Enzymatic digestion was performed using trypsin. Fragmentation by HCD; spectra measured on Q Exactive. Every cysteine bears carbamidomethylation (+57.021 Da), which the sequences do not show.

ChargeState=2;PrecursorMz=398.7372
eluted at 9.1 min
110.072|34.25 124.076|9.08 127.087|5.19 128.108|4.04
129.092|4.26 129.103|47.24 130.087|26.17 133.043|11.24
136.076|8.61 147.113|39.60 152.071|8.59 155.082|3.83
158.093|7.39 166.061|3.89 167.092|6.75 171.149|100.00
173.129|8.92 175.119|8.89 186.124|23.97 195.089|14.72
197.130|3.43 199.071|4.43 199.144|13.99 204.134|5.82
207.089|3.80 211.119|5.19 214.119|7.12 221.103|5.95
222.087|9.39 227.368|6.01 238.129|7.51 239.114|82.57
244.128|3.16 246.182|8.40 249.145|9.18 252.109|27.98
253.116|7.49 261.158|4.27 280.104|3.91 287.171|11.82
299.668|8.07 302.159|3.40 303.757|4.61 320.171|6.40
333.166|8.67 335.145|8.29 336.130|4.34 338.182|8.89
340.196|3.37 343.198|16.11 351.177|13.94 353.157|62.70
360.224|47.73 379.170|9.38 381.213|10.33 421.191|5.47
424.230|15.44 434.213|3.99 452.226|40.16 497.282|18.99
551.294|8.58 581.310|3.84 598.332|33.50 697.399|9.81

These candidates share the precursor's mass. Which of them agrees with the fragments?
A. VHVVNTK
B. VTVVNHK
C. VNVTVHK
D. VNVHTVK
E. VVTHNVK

(E)

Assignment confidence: firm
Annotation:
m/z 147.113: y1
m/z 246.182: y2
m/z 360.224: y3
m/z 497.282: y4
m/z 249.145: y4++
m/z 598.332: y5
m/z 299.668: y5++
m/z 697.399: y6
m/z 199.144: b2
m/z 551.294: b5
m/z 129.103: y1-H2O
m/z 130.087: y1-NH3
m/z 343.198: y3-NH3
m/z 581.310: y5-NH3
m/z 340.196: y6-H2O++
m/z 171.149: a2
m/z 320.171: internal VTH-H2O
m/z 335.145: internal THN-H2O
m/z 338.182: internal VTH
m/z 351.177: internal HNV
m/z 353.157: internal THN
m/z 452.226: internal VTHN
m/z 110.072: imm(H)